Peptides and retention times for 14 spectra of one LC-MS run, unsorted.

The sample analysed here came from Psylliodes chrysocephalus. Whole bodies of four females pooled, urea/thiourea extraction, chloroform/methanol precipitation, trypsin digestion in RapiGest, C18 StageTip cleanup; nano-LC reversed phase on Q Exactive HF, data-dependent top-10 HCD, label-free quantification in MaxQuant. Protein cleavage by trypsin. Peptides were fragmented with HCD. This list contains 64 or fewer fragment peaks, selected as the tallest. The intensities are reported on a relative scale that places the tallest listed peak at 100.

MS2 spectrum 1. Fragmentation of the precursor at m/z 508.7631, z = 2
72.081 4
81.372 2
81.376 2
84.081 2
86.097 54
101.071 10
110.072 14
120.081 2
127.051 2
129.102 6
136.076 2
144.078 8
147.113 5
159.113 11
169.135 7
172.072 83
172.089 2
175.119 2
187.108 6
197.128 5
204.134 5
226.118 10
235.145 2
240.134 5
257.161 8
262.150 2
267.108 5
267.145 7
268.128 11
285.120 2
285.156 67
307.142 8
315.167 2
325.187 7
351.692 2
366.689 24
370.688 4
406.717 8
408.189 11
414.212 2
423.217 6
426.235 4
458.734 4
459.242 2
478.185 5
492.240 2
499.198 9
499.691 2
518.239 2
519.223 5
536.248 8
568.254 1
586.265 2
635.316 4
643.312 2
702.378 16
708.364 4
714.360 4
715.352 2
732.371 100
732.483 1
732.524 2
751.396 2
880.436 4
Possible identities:
1. NGIPVQTC[Carbamidomethyl]K [almost certain, 99%]
Annotated peaks: [(72.081, "imm(V)"), (84.081, "imm(K-NH3)"), (86.097, "imm(L/I)"), (101.071, "imm(Q)"), (129.102, "y1-H2O"), (144.078, "a2"), (147.113, "y1"), (169.135, "int PV-CO"), (172.072, "b2"), (197.128, "int PV"), (257.161, "a3"), (267.145, "b3-H2O"), (268.128, "b3-NH3"), (285.156, "b3"), (307.142, "y2"), (325.187, "int PVQ"), (366.689, "y6 2+"), (408.189, "y3"), (426.235, "int PVQT"), (518.239, "y4-H2O"), (519.223, "y4-NH3"), (536.248, "y4"), (586.265, "int PVQTC[Carbamidomethyl]"), (635.316, "y5"), (714.360, "y6-H2O"), (732.371, "y6")]
RT (min): 17.5

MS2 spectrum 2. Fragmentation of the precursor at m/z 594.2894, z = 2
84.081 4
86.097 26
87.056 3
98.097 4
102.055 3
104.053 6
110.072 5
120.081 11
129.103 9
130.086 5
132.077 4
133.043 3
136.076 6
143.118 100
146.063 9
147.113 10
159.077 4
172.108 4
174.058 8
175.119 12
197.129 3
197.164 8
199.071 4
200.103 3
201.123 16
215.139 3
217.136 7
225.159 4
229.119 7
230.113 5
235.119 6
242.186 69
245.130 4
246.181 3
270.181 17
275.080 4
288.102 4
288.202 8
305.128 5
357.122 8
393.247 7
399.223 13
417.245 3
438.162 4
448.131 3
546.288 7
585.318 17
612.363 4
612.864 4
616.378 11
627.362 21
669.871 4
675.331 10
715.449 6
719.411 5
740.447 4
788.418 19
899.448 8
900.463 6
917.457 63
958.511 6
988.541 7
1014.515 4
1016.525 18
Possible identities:
1. [Acetyl]-MNC[Carbamidomethyl]LPHFVK [almost certain, 99%]
Annotated peaks: [(84.081, "imm(K-NH3)"), (86.097, "imm(L/I)"), (87.056, "imm(N)"), (104.053, "imm(M)"), (110.072, "imm(H)"), (120.081, "imm(F)"), (129.103, "y1-H2O"), (130.086, "y1-NH3"), (133.043, "imm(C(cam))"), (146.063, "a1"), (147.113, "y1"), (174.058, "b1"), (246.181, "y2"), (288.102, "b2"), (393.247, "y3"), (448.131, "b3"), (627.362, "y5"), (740.447, "y6"), (900.463, "y7"), (1014.515, "y8")]
RT (min): 48.9

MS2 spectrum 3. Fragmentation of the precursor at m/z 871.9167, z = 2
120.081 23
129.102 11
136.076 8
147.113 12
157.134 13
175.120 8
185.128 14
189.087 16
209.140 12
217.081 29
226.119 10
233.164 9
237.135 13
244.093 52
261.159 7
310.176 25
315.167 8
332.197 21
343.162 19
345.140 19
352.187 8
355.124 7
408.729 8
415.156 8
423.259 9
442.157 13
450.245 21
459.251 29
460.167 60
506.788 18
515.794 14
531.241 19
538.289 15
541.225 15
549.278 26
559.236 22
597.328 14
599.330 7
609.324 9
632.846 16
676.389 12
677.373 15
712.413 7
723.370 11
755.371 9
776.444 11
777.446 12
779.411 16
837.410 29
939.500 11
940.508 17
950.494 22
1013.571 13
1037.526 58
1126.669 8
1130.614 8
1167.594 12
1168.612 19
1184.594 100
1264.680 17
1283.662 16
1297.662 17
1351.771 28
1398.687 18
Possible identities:
1. SEQDVFSLNNADIYK [almost certain, 99%]
Annotated peaks: [(120.081, "imm(F)"), (129.102, "y1-H2O"), (136.076, "imm(Y)"), (147.113, "y1"), (189.087, "a2"), (217.081, "b2"), (244.093, "int QD"), (310.176, "y2"), (315.167, "int SLN"), (343.162, "int QDV"), (345.140, "b3"), (415.156, "int NNAD"), (423.259, "y3"), (442.157, "b4-H2O"), (460.167, "b4"), (531.241, "a5"), (538.289, "y4"), (541.225, "b5-H2O"), (559.236, "b5"), (609.324, "y5"), (723.370, "y6"), (755.371, "y13-NH3 2+"), (837.410, "y7"), (950.494, "y8"), (1037.526, "y9"), (1184.594, "y10"), (1283.662, "y11"), (1398.687, "y12")]
RT (min): 53.9

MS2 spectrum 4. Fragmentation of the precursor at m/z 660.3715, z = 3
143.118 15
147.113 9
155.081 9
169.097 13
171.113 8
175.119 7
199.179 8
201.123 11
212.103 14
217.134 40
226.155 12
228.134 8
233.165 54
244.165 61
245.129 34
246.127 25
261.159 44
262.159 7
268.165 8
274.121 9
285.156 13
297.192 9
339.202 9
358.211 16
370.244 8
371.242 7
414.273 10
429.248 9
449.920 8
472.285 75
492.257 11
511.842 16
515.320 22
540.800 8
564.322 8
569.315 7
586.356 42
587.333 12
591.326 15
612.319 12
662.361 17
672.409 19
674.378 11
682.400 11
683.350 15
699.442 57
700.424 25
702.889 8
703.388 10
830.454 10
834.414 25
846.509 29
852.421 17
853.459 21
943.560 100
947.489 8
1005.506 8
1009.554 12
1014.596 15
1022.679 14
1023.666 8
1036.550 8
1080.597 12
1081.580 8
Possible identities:
1. FLVGFSGGSLAPFLATGLPK [almost certain, 99%]
Annotated peaks: [(143.118, "int GL-CO"), (147.113, "y1"), (169.097, "int AP"), (171.113, "int GL"), (201.123, "int SL"), (217.134, "int PF-CO"), (226.155, "y2-H2O"), (233.165, "a2"), (244.165, "y2"), (245.129, "int PF"), (261.159, "b2"), (268.165, "int GLP"), (358.211, "int PFL"), (414.273, "y4"), (429.248, "int LAPF"), (472.285, "y9 2+"), (515.320, "y5"), (564.322, "b5"), (586.356, "y6"), (699.442, "y7"), (834.414, "b9-H2O"), (846.509, "y8"), (852.421, "b9"), (943.560, "y9"), (947.489, "b10-H2O"), (1014.596, "y10"), (1036.550, "b11")]
RT (min): 83.1

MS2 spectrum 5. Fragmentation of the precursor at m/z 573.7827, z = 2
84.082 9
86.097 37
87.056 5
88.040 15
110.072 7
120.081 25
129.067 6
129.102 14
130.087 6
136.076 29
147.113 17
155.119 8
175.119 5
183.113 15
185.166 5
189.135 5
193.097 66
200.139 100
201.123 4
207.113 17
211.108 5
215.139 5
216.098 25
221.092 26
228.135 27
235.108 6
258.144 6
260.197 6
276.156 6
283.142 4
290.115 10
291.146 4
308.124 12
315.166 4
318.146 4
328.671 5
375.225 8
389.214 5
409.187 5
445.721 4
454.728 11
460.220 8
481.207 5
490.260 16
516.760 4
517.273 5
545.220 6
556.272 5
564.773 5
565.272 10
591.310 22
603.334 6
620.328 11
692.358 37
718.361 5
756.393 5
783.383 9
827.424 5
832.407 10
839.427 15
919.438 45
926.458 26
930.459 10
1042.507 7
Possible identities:
1. NLSNDLDVEK [highly likely, 90%]
Annotated peaks: [(84.082, "imm(K-NH3)"), (86.097, "imm(L/I)"), (87.056, "a1"), (88.040, "imm(D)"), (129.102, "y1-H2O"), (130.087, "y1-NH3"), (147.113, "y1"), (200.139, "a2"), (211.108, "b2-NH3"), (228.135, "b2"), (258.144, "y2-H2O"), (276.156, "y2"), (315.166, "b3"), (375.225, "y3"), (460.220, "y8 2+"), (516.760, "y9 2+"), (565.272, "precursor-NH3 2+"), (603.334, "y5"), (718.361, "y6"), (832.407, "y7"), (919.438, "y8")]
RT (min): 25.8

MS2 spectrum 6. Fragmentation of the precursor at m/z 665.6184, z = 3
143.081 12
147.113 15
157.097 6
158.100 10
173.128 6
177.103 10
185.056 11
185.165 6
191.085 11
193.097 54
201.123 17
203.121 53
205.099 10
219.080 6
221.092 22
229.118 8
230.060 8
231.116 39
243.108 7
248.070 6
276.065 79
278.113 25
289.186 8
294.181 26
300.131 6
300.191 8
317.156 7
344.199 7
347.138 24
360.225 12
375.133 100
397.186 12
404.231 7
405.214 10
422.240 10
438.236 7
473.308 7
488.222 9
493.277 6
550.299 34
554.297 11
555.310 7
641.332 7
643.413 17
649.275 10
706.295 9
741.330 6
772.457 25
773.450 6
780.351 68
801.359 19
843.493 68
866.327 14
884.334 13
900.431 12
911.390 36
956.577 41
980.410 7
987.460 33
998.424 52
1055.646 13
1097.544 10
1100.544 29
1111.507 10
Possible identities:
1. GYGFGGGAGC[Carbamidomethyl]LSMDDGAQFK [almost certain, 99%]
Annotated peaks: [(147.113, "y1"), (193.097, "a2"), (221.092, "b2"), (243.108, "int GGGA"), (278.113, "b3"), (294.181, "y2"), (404.231, "y3-H2O"), (405.214, "y3-NH3"), (422.240, "y3"), (493.277, "y4"), (550.299, "y5"), (649.275, "b8-H2O"), (706.295, "b9-H2O"), (780.351, "y7"), (866.327, "b10-H2O"), (884.334, "b10"), (911.390, "y8"), (980.410, "y9-H2O"), (998.424, "y9"), (1111.507, "y10")]
Apparently also in the isolation window: C[Carbamidomethyl]DVIAEGIIAAAK (2+), giving b2 276.065, y3 289.186, y4 360.225, b3 375.133, y5 473.308, y7 643.413, y8 772.457, y9 843.493, y10 956.577, y11 1055.646
RT (min): 51.8

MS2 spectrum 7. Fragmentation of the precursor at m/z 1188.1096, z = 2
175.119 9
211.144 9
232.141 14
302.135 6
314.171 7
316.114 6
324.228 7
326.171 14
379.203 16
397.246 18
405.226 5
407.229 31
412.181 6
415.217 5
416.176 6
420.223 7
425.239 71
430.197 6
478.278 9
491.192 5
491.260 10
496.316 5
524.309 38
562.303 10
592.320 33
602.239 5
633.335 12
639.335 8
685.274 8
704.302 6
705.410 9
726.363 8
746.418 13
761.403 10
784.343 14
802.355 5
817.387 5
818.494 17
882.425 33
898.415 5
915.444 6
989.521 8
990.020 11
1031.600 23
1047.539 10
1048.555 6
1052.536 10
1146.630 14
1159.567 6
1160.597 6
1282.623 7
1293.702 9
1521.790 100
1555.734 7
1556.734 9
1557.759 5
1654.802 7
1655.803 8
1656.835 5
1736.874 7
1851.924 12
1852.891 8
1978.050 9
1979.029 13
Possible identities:
1. [Gln->pyro-Glu]-QITVVDSQPMFDGGVLINVFGR [almost certain, 99%]
Annotated peaks: [(175.119, "y1"), (232.141, "y2"), (302.135, "int VDS"), (314.171, "int VVD"), (326.171, "b3"), (397.246, "a4"), (407.229, "b4-H2O"), (415.217, "int TVVD"), (425.239, "b4"), (430.197, "int VDSQ"), (478.278, "y4"), (496.316, "a5"), (524.309, "b5"), (592.320, "y5"), (639.335, "b6"), (705.410, "y6"), (726.363, "b7"), (761.403, "y14 2+"), (818.494, "y7"), (1031.600, "y10"), (1146.630, "y11"), (1293.702, "y12"), (1521.790, "y14"), (1736.874, "y16")]
RT (min): 95.0

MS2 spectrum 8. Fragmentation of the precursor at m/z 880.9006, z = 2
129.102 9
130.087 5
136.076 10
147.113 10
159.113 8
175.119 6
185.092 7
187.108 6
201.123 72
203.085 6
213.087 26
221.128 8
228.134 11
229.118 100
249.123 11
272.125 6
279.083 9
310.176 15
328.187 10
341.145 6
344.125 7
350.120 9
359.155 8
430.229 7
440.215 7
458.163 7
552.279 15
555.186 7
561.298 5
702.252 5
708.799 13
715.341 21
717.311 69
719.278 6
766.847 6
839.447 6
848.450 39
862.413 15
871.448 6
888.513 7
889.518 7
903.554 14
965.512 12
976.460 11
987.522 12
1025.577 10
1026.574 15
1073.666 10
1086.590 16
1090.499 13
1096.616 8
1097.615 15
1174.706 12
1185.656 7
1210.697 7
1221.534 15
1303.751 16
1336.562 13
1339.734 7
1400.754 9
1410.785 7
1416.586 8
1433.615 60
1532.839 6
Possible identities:
1. DLVPDMNNFYNQYK [almost certain, 99%]
Annotated peaks: [(129.102, "y1-H2O"), (130.087, "y1-NH3"), (136.076, "imm(Y)"), (147.113, "y1"), (185.092, "int PD-CO"), (201.123, "a2"), (213.087, "int PD"), (229.118, "b2"), (310.176, "y2"), (328.187, "b3"), (344.125, "int PDM"), (552.279, "y4"), (708.799, "y11-NH3 2+"), (715.341, "y5"), (717.311, "y11 2+"), (719.278, "int PDMNNF"), (766.847, "y12 2+"), (862.413, "y6"), (976.460, "y7"), (1090.499, "y8"), (1221.534, "y9"), (1336.562, "y10"), (1416.586, "y11-NH3"), (1433.615, "y11")]
Apparently also in the isolation window: M[Oxidation]MAAELAHTLLSLGER (2+), giving y1 175.119, b2 279.083, b3 350.120, y5 561.298, y8 888.513, y9 1025.577, y10 1096.616
RT (min): 65.2

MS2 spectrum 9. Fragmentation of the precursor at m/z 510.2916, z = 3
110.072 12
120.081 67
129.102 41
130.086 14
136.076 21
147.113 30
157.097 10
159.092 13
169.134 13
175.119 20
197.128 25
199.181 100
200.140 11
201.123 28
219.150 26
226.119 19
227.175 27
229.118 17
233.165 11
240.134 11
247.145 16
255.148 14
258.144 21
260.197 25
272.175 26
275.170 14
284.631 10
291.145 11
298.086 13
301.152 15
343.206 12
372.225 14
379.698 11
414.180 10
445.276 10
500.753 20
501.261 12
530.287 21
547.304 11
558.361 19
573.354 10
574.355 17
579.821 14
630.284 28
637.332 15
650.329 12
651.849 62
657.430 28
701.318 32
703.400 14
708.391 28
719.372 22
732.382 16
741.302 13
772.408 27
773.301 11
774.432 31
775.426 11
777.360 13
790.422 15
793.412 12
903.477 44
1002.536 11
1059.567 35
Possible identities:
1. ILGSVGVEAEGEKLK [almost certain, 99%]
Annotated peaks: [(129.102, "y1-H2O"), (130.086, "y1-NH3"), (147.113, "y1"), (199.181, "a2"), (227.175, "b2"), (240.134, "int LGS-H2O"), (258.144, "int LGS"), (260.197, "y2"), (301.152, "int GSVG"), (530.287, "y10 2+"), (574.355, "y5"), (579.821, "y11 2+"), (651.849, "y13 2+"), (703.400, "y6"), (708.391, "y14 2+"), (774.432, "y7"), (903.477, "y8"), (1002.536, "y9"), (1059.567, "y10")]
RT (min): 29.6

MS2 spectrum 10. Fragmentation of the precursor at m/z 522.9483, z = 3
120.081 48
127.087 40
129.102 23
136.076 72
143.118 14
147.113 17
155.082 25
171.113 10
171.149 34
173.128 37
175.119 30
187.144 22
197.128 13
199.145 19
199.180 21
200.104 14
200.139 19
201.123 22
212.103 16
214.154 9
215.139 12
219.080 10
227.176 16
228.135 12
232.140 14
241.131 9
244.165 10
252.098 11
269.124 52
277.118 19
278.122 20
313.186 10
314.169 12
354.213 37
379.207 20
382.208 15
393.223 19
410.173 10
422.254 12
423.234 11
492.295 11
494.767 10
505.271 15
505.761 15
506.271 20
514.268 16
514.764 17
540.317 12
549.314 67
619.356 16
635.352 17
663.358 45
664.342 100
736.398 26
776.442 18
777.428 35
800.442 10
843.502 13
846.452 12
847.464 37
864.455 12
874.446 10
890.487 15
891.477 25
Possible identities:
1. QIAQVYQTIEFAR [almost certain, 99%]
Annotated peaks: [(120.081, "imm(F)"), (136.076, "imm(Y)"), (175.119, "y1"), (214.154, "a2"), (313.186, "b3"), (393.223, "y3"), (423.234, "b4-H2O"), (514.268, "y8 2+"), (540.317, "b5"), (635.352, "y5"), (663.358, "y11 2+"), (736.398, "y6"), (846.452, "y7-H2O"), (864.455, "y7")]
RT (min): 50.6

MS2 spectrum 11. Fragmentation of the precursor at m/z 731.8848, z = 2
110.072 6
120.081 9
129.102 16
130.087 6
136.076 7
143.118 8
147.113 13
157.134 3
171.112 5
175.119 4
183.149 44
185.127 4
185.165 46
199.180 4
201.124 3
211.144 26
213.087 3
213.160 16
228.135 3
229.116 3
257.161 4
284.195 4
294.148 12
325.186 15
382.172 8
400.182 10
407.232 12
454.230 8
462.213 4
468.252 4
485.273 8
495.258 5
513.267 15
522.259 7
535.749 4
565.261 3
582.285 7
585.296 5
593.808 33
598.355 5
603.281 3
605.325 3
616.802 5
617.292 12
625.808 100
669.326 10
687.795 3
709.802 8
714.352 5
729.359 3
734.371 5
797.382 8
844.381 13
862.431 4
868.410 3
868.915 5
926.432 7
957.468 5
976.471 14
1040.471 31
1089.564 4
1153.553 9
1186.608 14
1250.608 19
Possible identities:
1. LVPLNEQFDIM[Oxidation]K [almost certain, 99%]
Annotated peaks: [(120.081, "imm(F)"), (129.102, "y1-H2O"), (130.087, "y1-NH3"), (147.113, "y1"), (183.149, "int PL-CO"), (185.165, "a2"), (201.124, "int DI-CO"), (211.144, "int PL"), (213.160, "b2"), (228.135, "int LN"), (229.116, "int DI"), (294.148, "y2"), (325.186, "int PLN"), (407.232, "y3"), (454.230, "int PLNE"), (522.259, "y4"), (582.285, "int PLNEQ"), (593.808, "y10-CH4SO 2+"), (605.325, "y5-CH4SO"), (616.802, "y10-H2O 2+"), (617.292, "y10-NH3 2+"), (625.808, "y10 2+"), (669.326, "y5"), (729.359, "int PLNEQF"), (797.382, "y6"), (862.431, "y7-CH4SO"), (926.432, "y7"), (976.471, "y8-CH4SO"), (1040.471, "y8"), (1089.564, "y9-CH4SO"), (1153.553, "y9"), (1186.608, "y10-CH4SO"), (1250.608, "y10")]
RT (min): 49.0

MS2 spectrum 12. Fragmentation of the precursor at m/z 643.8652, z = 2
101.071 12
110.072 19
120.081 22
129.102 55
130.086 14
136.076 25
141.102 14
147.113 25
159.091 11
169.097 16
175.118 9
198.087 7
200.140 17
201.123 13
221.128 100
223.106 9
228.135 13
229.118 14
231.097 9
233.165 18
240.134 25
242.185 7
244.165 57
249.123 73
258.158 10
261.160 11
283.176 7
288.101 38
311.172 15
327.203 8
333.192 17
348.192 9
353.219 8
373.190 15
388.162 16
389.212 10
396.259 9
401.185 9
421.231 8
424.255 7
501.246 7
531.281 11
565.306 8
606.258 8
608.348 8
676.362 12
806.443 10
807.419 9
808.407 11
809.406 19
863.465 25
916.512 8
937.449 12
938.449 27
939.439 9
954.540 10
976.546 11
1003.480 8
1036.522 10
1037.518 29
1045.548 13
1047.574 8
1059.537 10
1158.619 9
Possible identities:
1. KLEYGLHLWK [almost certain, 99%]
Annotated peaks: [(110.072, "imm(H)"), (129.102, "y1-H2O"), (130.086, "y1-NH3"), (136.076, "imm(Y)"), (147.113, "y1"), (159.091, "imm(W)"), (242.185, "b2"), (333.192, "y2"), (353.219, "b3-H2O"), (421.231, "b7 2+"), (916.512, "y7"), (954.540, "b8"), (1045.548, "y8"), (1158.619, "y9")]
RT (min): 33.2

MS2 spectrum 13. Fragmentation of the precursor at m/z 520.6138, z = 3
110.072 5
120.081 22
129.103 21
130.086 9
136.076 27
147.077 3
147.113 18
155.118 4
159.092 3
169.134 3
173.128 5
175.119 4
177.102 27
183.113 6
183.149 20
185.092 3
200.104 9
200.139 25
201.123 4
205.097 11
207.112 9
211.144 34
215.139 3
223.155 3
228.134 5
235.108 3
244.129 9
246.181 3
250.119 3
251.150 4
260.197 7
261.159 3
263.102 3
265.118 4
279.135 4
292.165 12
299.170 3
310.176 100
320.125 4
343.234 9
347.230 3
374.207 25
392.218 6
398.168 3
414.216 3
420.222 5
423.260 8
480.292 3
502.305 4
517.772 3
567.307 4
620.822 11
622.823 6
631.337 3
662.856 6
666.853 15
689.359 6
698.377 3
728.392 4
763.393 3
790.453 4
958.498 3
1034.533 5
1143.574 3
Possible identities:
1. NLAQVTDKDLDTVK [almost certain, 99%]
Annotated peaks: [(129.103, "y1-H2O"), (130.086, "y1-NH3"), (147.113, "y1"), (200.139, "a2"), (228.134, "b2"), (246.181, "y2"), (299.170, "b3"), (347.230, "y3"), (517.772, "y9 2+"), (567.307, "y10 2+"), (622.823, "y11-NH3 2+"), (631.337, "y11 2+"), (666.853, "y12 2+"), (1034.533, "y9")]
RT (min): 28.0

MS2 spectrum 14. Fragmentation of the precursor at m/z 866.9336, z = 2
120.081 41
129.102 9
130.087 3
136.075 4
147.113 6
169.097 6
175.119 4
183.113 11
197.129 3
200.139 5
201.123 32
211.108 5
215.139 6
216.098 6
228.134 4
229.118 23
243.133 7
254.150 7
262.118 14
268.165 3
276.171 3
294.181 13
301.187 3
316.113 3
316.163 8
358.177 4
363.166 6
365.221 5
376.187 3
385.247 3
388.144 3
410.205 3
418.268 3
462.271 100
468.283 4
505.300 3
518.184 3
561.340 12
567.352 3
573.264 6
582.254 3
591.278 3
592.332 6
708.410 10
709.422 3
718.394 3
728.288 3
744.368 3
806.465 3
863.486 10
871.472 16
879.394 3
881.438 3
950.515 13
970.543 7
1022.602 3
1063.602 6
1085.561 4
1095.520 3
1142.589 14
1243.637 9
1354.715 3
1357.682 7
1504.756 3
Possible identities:
1. EVFNTGDVYFVPAFK [almost certain, 99%]
Annotated peaks: [(120.081, "imm(F)"), (129.102, "y1-H2O"), (130.087, "y1-NH3"), (136.075, "imm(Y)"), (147.113, "y1"), (169.097, "int PA"), (197.129, "int VP"), (201.123, "a2"), (211.108, "b2-H2O"), (216.098, "int NT"), (229.118, "b2"), (262.118, "int FN"), (268.165, "int VPA"), (276.171, "y2-H2O"), (294.181, "y2"), (316.163, "int PAF"), (358.177, "b3-H2O"), (363.166, "int FNT"), (365.221, "y3"), (376.187, "b3"), (388.144, "int NTGD"), (410.205, "int VYF"), (462.271, "y4"), (561.340, "y5"), (573.264, "b5-H2O"), (591.278, "b5"), (708.410, "y6"), (744.368, "y13-NH3 2+"), (871.472, "y7"), (970.543, "y8"), (1085.561, "y9"), (1142.589, "y10"), (1243.637, "y11"), (1357.682, "y12"), (1504.756, "y13")]
RT (min): 72.4